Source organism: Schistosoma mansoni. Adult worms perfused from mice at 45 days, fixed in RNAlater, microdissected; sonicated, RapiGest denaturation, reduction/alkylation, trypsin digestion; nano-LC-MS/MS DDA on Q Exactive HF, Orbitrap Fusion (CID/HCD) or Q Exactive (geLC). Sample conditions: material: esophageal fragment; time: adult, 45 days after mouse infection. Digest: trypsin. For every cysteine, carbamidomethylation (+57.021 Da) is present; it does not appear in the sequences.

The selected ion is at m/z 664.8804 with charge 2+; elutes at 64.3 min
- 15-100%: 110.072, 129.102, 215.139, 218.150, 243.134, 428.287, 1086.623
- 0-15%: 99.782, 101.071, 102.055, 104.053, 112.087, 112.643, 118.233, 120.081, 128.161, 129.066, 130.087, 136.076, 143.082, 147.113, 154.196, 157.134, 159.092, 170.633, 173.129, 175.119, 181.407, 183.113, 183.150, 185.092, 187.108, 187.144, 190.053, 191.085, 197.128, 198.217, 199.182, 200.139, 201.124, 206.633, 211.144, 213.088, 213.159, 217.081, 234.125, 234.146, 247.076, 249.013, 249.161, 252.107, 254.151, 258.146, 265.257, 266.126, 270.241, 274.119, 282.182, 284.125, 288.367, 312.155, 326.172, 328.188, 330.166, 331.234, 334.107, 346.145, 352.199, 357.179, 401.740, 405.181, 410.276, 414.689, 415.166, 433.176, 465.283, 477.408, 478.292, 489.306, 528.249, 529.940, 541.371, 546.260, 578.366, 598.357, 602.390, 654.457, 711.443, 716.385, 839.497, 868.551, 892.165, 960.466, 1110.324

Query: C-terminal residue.
Lysine, symbol K.

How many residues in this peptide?
Number of residues: 12.

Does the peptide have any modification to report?
Nope.

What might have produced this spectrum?
IESMDVLIPLAK
Probability correct: 99%

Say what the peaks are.
102.055 imm E; 104.053 imm M; 129.102 y1-18; 130.087 y1-17; 147.113 y1; 183.150 internal-IP-28; 200.139 y2-18; 201.124 y2-17; 211.144 internal-IP; 213.159 internal-VL; 215.139 a2; 217.081 internal-ES; 218.150 y2; 243.134 b2; 247.076 internal-MD; 282.182 internal-PLA; 312.155 b3-18; 328.188 internal-DVL; 330.166 b3; 331.234 y3; 334.107 internal-SMD; 346.145 internal-MDV; 410.276 y4-18; 428.287 y4; 433.176 internal-SMDV; 541.371 y5; 654.457 y6; 868.551 y8; 1086.623 y10

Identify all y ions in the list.
y1, y2, y3, y4, y5, y6, y8 and y10.

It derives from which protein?
Acidic leucine-rich nuclear phosphoprotein 32-related protein (SMV0119, Q86QS6), residues 97 to 108; it is shared, with other genes numbering 3.

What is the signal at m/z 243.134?
For m/z 243.134, the assignment is b2: the first 2 residues (IE), charge 1+.